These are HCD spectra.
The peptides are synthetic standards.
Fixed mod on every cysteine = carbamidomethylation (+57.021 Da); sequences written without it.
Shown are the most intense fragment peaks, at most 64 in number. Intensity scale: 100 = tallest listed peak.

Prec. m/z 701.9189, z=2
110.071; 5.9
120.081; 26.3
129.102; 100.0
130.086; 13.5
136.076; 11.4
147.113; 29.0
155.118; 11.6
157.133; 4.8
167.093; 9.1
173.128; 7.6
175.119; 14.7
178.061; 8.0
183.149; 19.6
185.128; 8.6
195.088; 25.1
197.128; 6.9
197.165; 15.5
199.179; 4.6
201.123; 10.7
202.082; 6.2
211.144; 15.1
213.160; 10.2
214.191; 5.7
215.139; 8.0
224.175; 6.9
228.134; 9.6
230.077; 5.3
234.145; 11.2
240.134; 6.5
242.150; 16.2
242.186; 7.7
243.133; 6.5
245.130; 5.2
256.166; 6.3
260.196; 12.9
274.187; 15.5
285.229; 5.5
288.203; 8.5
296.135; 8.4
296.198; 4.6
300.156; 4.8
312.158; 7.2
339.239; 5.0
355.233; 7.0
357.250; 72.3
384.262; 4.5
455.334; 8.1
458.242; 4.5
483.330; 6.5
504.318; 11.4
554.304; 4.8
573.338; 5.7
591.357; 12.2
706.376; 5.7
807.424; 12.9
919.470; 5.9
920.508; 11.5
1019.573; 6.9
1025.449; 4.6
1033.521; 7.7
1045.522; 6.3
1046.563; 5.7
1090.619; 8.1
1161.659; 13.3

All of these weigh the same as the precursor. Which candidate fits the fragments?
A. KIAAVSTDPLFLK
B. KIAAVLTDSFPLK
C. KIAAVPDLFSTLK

Candidate B, KIAAVLTDSFPLK. Matched b and y ion counts: 9 for A, 13 for B and 9 for C.

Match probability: 0.99
Assignments: immonium F = 120.08, y1-18 = 129.10, y1-17 = 130.09, y1 = 147.11, a2 = 214.19, b2-18 = 224.18, int AAV = 242.15, b2 = 242.19, int IAA = 256.17, y2 = 260.20, a3 = 285.23, b3-17 = 296.20, y3-18 = 339.24, int IAAV = 355.23, y3 = 357.25, b4 = 384.26, a5 = 455.33, b5 = 483.33, y4 = 504.32, y5-18 = 573.34, y6 = 706.38, y7 = 807.42, y8 = 920.51, y9 = 1019.57, y10 = 1090.62, y11 = 1161.66